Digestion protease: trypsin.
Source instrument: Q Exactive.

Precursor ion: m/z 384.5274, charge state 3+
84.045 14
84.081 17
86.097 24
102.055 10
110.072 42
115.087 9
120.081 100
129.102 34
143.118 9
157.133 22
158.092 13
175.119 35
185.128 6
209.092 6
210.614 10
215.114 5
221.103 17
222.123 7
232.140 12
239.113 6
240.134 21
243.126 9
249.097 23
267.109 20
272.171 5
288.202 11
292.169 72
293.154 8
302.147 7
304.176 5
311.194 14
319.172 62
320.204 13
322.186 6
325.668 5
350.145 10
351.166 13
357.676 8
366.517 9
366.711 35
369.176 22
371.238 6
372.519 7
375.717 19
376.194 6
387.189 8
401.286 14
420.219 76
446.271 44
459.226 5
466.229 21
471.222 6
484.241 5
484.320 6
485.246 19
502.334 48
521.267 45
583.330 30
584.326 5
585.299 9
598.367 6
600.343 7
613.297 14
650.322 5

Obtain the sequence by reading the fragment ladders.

The precursor at m/z 384.5274 with charge 3+ has a neutral mass of 1150.560 Da.

y-ion series, C-terminus onward, starting at 19.018 (water plus a proton):
y1 175.119: +156.101 = R
y2 232.140: +57.021 = G
y3 319.172: +87.032 = S
y4 420.219: +101.047 = T
y5 521.267: +101.048 = T
Delta (MH+ - last y): 630.30 = a gap (residues unknown)

Reading the b ions from the N-terminus, with a proton (1.007) as the start:
b 387.189: +386.182 = a gap (residues unknown)
b 484.241: +97.052 = P

Joining the ladders at b 484.241 and y 521.267: 147.07 = F

Putting the steps together: {386.182}PFTTSGR. This is not a full sequence.

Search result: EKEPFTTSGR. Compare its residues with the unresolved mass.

- EKE: calculated 386.180, observed 386.182
Its calculated mass is 1150.562 Da, and the precursor gives 1150.560.

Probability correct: 0.99
Identified fragments: imm. F (120.08); y4 (420.22); y3 (319.17); y5 (521.27); y1 (175.12); b3-18 (369.18); b4-18 (466.23); b2-18 (240.13); imm. K-17 (84.08); imm. E-18 (84.05); b5-18 (613.30); y1-17 (158.09); y2 (232.14); a1 (102.06); y4^2 (210.61); b6-18^2 (357.68); b3 (387.19); y3-17 (302.15); y6-18 (650.32); b4 (484.24); y2-17 (215.11); y6-18^2 (325.67)